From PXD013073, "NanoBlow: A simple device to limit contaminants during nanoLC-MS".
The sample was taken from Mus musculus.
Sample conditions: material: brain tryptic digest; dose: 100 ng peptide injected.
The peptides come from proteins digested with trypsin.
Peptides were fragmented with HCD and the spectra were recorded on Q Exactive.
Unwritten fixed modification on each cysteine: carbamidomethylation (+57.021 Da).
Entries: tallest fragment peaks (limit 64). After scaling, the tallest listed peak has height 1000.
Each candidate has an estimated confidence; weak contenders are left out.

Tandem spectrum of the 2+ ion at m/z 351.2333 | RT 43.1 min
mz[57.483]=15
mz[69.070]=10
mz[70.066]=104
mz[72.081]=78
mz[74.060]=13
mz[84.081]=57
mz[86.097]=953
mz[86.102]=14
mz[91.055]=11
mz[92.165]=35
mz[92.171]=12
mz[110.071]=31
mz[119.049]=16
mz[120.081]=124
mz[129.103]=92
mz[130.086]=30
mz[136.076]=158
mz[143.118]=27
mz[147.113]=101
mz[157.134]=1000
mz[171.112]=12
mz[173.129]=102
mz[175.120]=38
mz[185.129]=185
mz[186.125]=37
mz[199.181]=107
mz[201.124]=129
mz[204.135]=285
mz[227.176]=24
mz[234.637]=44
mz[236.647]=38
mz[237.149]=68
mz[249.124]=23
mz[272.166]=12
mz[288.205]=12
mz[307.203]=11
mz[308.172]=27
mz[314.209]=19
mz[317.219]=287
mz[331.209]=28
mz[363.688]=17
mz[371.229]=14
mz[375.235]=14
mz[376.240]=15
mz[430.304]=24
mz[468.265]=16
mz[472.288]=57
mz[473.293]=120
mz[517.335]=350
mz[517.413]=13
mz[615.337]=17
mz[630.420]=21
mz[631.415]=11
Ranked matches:
1. ALSLIGK (0.50)
2. AISILGK (0.50)
The sequence fits with Ile and with Leu.
Neutral mass: 700.452 Da
Matched peaks (best match): 84.081 (immonium K-NH3), 86.097 (immonium L/I), 129.103 (y1-H2O), 130.086 (y1-NH3), 143.118 (internal IG-CO), 147.113 (y1), 157.134 (a2), 171.112 (internal IG), 173.129 (internal LS-CO), 185.129 (b2), 186.125 (y2-H2O), 199.181 (internal LI-CO), 201.124 (internal LS), 204.135 (y2), 227.176 (internal LI), 307.203 (y6-NH3++), 314.209 (internal LSL), 317.219 (y3), 371.229 (internal SLIG), 430.304 (y4), 517.335 (y5), 630.420 (y6)